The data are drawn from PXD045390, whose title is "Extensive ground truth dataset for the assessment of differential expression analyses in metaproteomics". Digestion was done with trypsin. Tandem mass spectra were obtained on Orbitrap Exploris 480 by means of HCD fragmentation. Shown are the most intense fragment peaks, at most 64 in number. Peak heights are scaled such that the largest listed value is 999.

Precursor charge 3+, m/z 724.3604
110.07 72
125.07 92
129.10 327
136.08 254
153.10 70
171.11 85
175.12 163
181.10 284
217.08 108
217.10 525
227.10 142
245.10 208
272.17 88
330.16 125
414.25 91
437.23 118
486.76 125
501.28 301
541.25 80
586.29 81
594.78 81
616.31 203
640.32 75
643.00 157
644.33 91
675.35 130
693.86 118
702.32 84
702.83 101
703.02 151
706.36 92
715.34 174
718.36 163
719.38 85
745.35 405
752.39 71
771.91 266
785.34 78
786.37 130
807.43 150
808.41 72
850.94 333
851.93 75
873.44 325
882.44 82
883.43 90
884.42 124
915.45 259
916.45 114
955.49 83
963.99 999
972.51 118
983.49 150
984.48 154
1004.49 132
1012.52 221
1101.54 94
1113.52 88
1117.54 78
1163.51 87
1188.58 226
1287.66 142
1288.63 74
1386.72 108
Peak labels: 175.12 is y1 +R, 414.25 is y4 +PAA, 501.28 is y5 +S, 616.31 is y6 +D, 745.35 is y7 +E, 873.44 is y8 +K, 437.23 is y8++, 972.51 is y9 +V, 486.76 is y9++, 1101.54 is y10 +E, 1188.58 is y11 +S, 1287.66 is y12 +V, 644.33 is y12++, 1386.72 is y13 +V, 693.86 is y13++, 771.91 is y15++ +GV, 807.43 is y16++ +A, 850.94 is y17++ +S, 915.45 is y18++ +E, 963.99 is y19++ +P, 643.00 is y19+++, 1012.52 is y20++ +P, 245.10 is b2 +M[Oxidation]P, 785.34 is b8, 884.42 is b9 +V, 983.49 is b10 +V, 955.49 is y9-NH3, 586.29 is y11-NH3++, 181.10 is b2-CH4SO, 217.10 is a2, 718.36 is precursor-H2O+++, 217.08 is internal ES, 227.10 is internal PE, 984.48 is b10 13C
Ranking: {"M[Oxidation]PPESAGVVVSEVKEDSPAAR": "almost certain"}
Monoisotopic mass: 2170.0576 Da
Precursor error: +0.8 ppm
Explained intensity: 69%
Backbone bonds with an ion: 17 of 20